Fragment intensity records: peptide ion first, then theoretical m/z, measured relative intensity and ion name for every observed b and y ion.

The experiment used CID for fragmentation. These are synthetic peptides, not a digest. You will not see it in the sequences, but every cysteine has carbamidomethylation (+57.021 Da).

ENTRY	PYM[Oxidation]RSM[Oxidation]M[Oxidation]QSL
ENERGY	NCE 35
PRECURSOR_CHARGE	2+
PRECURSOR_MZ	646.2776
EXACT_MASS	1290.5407
#1 580.730;100 [b9^2]
#2 537.214;72 [b8^2]
#3 1031.432;22 [y8]
#4 564.260;22 [b4]
#5 798.327;16 [b6]
#6 473.185;14 [b7^2]
#7 945.363;13 [b7]
#8 884.396;11 [y7]
#9 494.228;10 [y4]
#10 597.751;10 [y9^2]
#11 261.123;8 [b2]
#12 408.159;7 [b3]
#13 728.295;4 [y6]
#14 347.193;3 [y3]
#15 1073.421;3 [b8]
#16 219.134;2 [y2]
#17 1194.495;2 [y9]
#18 516.220;2 [y8^2]
#19 399.667;2 [b6^2]
#20 651.292;2 [b5]
#21 1160.453;1 [b9]
#22 442.702;1 [y7^2]
#23 326.150;1 [b5^2]
#24 641.263;1 [y5]

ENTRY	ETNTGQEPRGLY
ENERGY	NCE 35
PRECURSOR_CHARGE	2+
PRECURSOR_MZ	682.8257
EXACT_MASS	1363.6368
#1 605.341;100 [y5]
#2 734.383;45 [y6]
#3 592.289;39 [b11^2]
#4 919.463;29 [y8]
#5 567.781;14 [y10^2]
#6 760.311;12 [b7]
#7 862.442;11 [y7]
#8 1020.511;9 [y9]
#9 631.268;6 [b6]
#10 510.759;5 [y9^2]
#11 446.188;4 [b4]
#12 1134.554;4 [y10]
#13 508.288;3 [y4]
#14 1013.465;3 [b9]
#15 503.210;2 [b5]
#16 1183.570;2 [b11]
#17 618.304;2 [y11^2]
#18 352.187;1 [y3]
#19 231.098;1 [b2]
#20 295.165;1 [y2]
#21 345.140;1 [b3]
#22 1070.486;1 [b10]
#23 535.747;1 [b10^2]
#24 857.364;1 [b8]
#25 507.236;1 [b9^2]
#26 460.235;1 [y8^2]
#27 367.695;1 [y6^2]
#28 1235.601;1 [y11]

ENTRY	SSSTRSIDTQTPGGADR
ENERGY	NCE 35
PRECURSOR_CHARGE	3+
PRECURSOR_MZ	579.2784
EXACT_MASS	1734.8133
#1 572.279;100 [y6]
#2 286.643;55 [y6^2]
#3 673.326;23 [y7]
#4 475.226;19 [y5]
#5 532.254;17 [b10^2]
#6 1164.549;16 [b11]
#7 834.395;12 [b8]
#8 337.167;11 [y7^2]
#9 719.368;8 [b7]
#10 451.720;8 [y9^2]
#11 781.358;7 [b16^2]
#12 781.382;7 [y15^2]
#13 418.204;6 [y4]
#14 1063.501;6 [b10]
#15 468.225;6 [b9^2]
#16 935.443;6 [b9]
#17 509.233;6 [y10^2]
#18 519.252;5 [b5]
#19 631.305;4 [b12^2]
#20 175.071;4 [b2]
#21 175.119;4 [y1]
#22 801.385;3 [y8]
#23 417.701;3 [b8^2]
#24 363.151;3 [b4]
#25 401.196;3 [y8^2]
#26 609.291;2 [y12^2]
#27 361.183;2 [y3]
#28 687.342;2 [y13^2]
#29 737.866;2 [y14^2]
#30 902.433;2 [y9]
#31 290.146;2 [y2]
#32 688.326;1 [b14^2]
#33 360.188;1 [b7^2]
#34 262.103;1 [b3]
#35 606.284;1 [b6]
#36 260.130;1 [b5^2]
#37 238.117;1 [y5^2]
#38 582.778;1 [b11^2]
#39 1017.460;1 [y10]
#40 181.095;1 [y3^2]
#41 1130.544;1 [y11]

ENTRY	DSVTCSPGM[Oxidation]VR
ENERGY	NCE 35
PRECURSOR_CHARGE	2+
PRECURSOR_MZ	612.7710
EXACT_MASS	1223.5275
#1 575.297;100 [y5]
#2 662.329;90 [y6]
#3 923.407;72 [y8]
#4 822.360;68 [y7]
#5 462.207;49 [y8^2]
#6 403.182;26 [b4]
#7 511.742;25 [y9^2]
#8 650.245;20 [b6]
#9 563.213;19 [b5]
#10 951.355;11 [b9]
#11 274.187;9 [y2]
#12 302.135;8 [b3]
#13 411.683;7 [y7^2]
#14 1050.423;7 [b10]
#15 478.244;6 [y4]
#16 421.223;4 [y3]
#17 555.258;3 [y10^2]
#18 804.319;3 [b8]
#19 203.066;2 [b2]
#20 288.152;2 [y5^2]
#21 747.298;2 [b7]
#22 1022.476;2 [y9]
#23 175.119;1 [y1]

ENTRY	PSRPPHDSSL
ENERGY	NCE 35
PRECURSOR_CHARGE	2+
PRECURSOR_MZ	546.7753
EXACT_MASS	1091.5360
#1 481.228;100 [b9^2]
#2 437.712;91 [b8^2]
#3 438.246;91 [b4]
#4 394.196;71 [b7^2]
#5 341.193;62 [b3]
#6 752.357;61 [y7]
#7 672.358;42 [b6]
#8 787.385;34 [b7]
#9 908.458;13 [y8]
#10 219.134;9 [y2]
#11 995.490;7 [y9]
#12 306.166;7 [y3]
#13 558.252;6 [y5]
#14 336.682;5 [b6^2]
#15 498.249;5 [y9^2]
#16 454.733;5 [y8^2]
#17 655.305;4 [y6]
#18 421.193;3 [y4]
#19 185.092;3 [b2]
#20 535.299;2 [b5]
#21 874.417;1 [b8]
#22 961.449;1 [b9]
#23 376.682;1 [y7^2]

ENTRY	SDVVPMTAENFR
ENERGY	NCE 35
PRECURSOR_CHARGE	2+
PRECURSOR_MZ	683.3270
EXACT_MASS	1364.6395
#1 965.451;100 [y8]
#2 401.203;24 [b4]
#3 483.229;21 [y8^2]
#4 302.135;20 [b3]
#5 532.763;7 [y9^2]
#6 1064.519;3 [y9]
#7 636.310;3 [y5]
#8 737.358;3 [y6]
#9 565.273;2 [y4]
#10 730.344;2 [b7]
#11 801.381;2 [b8]
#12 868.398;2 [y7]
#13 629.296;2 [b6]
#14 436.230;1 [y3]
#15 582.298;1 [y10^2]
#16 930.424;1 [b9]
#17 498.256;1 [b5]
#18 1191.535;1 [b11]
#19 1044.467;1 [b10]
#20 203.066;1 [b2]
#21 322.187;1 [y2]
#22 1163.588;1 [y10]
#23 639.811;1 [y11^2]
#24 369.182;1 [y6^2]
#25 434.703;1 [y7^2]